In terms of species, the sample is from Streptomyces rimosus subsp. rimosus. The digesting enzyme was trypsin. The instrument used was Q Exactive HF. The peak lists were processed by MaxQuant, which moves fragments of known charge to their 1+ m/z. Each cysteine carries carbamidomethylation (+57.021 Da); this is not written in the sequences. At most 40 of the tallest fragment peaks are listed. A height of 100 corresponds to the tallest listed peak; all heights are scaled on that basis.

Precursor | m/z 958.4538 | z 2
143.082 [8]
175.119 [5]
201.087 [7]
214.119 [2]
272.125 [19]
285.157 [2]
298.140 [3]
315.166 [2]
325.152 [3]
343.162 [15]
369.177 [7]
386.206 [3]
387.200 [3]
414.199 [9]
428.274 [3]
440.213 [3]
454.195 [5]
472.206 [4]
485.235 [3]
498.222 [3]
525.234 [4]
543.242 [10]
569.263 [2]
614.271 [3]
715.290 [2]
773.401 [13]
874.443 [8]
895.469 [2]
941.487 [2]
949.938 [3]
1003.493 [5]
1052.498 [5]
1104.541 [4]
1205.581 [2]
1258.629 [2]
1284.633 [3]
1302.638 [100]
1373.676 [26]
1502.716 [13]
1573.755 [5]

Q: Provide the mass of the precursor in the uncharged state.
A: It is 1914.893 Da, since (m/z − 1.00728) × 2 gives that value.

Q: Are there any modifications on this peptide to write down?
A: No, none.

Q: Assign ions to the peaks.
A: y1 +R 175.119, y7 773.401, y8 +T 874.443, y9 +E 1003.493, y10 +T 1104.541, y11 +T 1205.581, y12 +P 1302.638, y13 +A 1373.676, y14 +E 1502.716, y15 +A 1573.755, b2 +AA 143.082, b3 +E 272.125, b4 +A 343.162, b5 +A 414.199, b6 +E 543.242, y12-H2O 1284.633, b4-H2O 325.152, b6-H2O 525.234, a4 315.166, a5 386.206, p-NH3^2+ 949.938, internal-AE 201.087, internal-EAP 298.140, internal-AEAP 369.177

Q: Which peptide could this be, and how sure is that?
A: AAEAAEAPTTETPMAGLER
Assignment confidence: near certain

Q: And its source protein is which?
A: Thymidylate kinase (tmk1, A0ABY3Z2K3), residues 892 to 910.

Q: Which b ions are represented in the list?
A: b2, b3, b4, b5 and b6.

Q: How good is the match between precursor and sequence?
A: A theoretical m/z of 958.4569 puts the error at -3.3 ppm.